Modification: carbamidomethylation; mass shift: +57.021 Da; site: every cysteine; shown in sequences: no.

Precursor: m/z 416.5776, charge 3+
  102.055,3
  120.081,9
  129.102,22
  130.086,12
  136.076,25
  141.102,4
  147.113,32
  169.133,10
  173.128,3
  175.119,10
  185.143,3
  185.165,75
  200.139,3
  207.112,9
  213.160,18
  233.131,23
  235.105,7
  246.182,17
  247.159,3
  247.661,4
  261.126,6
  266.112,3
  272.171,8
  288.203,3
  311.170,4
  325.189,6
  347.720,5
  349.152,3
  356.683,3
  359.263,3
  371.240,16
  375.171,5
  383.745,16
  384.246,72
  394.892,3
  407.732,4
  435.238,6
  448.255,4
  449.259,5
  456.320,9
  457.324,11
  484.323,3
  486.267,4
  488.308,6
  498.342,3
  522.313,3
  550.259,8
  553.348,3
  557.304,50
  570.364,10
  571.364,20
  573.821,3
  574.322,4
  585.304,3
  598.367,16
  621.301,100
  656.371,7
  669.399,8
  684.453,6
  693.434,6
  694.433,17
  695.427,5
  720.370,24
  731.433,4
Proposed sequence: KSSLTGSVEIVK
Probability: 90%
Could also be: n/a
PTMs: none
Calculated mass: 1246.7133 Da
Intensity explained: 13%
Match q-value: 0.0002
Ion assignments: immonium E (102.055), y(1)-H2O (129.102), y(1)-NH3 (130.086), y(1) (147.113), y(2) (246.182), y(3) (359.263), y(8)-H2O 2+ (407.732), y(4) (488.308), b(6) (574.322), y(7) (731.433)
Apparently also in the isolation window: M(ox)INPIVK (2+, m/z 415.74): b(2) (261.126), b(3) (375.171), y(4) (456.320), y(5) (570.364), b(5) (585.304)

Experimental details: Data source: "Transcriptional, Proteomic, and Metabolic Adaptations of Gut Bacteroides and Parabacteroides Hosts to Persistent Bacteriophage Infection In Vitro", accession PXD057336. Peptides were generated by digestion with trypsin. Instrument and fragmentation method: Orbitrap Exploris 480, HCD.